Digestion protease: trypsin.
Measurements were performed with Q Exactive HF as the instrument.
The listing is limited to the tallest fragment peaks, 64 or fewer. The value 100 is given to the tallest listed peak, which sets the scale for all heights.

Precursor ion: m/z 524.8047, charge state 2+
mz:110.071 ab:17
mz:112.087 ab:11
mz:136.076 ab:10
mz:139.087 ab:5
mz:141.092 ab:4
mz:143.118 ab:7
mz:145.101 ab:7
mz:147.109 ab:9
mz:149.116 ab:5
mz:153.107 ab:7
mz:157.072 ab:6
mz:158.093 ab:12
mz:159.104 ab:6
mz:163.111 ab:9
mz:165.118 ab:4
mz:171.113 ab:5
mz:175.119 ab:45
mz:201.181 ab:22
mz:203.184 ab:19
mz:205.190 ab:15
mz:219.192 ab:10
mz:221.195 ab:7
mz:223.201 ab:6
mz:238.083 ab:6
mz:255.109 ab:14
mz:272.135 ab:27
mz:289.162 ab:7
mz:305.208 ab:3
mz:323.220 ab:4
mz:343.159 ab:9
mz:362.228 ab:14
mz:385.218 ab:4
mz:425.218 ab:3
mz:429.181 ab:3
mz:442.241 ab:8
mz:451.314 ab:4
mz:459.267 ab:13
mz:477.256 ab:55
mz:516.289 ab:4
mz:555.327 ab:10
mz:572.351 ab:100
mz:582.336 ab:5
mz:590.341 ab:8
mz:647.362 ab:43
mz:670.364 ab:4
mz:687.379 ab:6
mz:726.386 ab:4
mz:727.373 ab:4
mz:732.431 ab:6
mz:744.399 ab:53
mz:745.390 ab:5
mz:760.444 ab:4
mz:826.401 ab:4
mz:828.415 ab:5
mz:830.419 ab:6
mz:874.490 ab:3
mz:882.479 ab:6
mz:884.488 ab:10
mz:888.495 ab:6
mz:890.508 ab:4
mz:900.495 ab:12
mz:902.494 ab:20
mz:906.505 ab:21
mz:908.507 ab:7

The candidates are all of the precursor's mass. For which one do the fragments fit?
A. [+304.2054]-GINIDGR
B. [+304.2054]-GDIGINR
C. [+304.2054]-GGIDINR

(B)
Ion types: b and y; matched: 4 for A, 11 for B and 7 for C.

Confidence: 99%
Peak identities:
y1: 175.12
y2: 289.16
y4: 459.27
y5: 572.35
y6: 687.38
b1: 362.23
b2: 477.26
b3: 590.34
b4: 647.36
b5: 760.44
b6: 874.49
y1-NH3: 158.09
y2-NH3: 272.14
y3-NH3: 385.22
y4-NH3: 442.24
y5-NH3: 555.33
y6-NH3: 670.36
precursor-NH3^2: 516.29
int IG-CO: 143.12
int IG: 171.11
Imm-R-NH3: 112.09